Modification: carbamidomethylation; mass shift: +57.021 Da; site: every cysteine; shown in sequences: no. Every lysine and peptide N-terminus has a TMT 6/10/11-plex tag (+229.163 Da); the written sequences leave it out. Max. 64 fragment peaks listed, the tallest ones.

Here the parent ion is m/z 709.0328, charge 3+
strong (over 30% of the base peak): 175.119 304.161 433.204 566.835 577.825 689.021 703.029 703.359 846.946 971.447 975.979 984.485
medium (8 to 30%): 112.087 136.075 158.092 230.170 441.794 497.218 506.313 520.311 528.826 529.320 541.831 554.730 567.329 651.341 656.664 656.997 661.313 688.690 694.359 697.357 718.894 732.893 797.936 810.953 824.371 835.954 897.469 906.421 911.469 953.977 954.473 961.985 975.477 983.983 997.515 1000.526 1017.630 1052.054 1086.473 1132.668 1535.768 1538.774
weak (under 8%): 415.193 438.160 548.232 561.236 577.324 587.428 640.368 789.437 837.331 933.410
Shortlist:
- KTSLEDFYLDEER and a sodium ion in place of a proton (+21.982 Da), position not fixed by the fragments (confidence 0.90)
Marked peaks:
846.95,b10 2+
175.12,y1
304.16,y2
433.20,y3
577.83,b6 2+
703.36,precursor-NH3 3+
971.45,y7
975.98,b12 2+
703.03,precursor-H2O 3+
230.17,cleaved tag
911.47,b11 2+
732.89,b8 2+
112.09,imm(R-NH3)
824.37,y6
554.73,y8 2+
661.31,y5
158.09,y1-NH3
136.08,imm(Y)
1017.63,b5
415.19,y3-H2O
587.43,b1
548.23,y4
789.44,b9 2+
561.24,internal D(na)FYL

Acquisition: Species sampled: Homo sapiens. Sample conditions: material: vitreous humor. Digested with trypsin. Data were collected with HCD fragmentation on Orbitrap Exploris 480.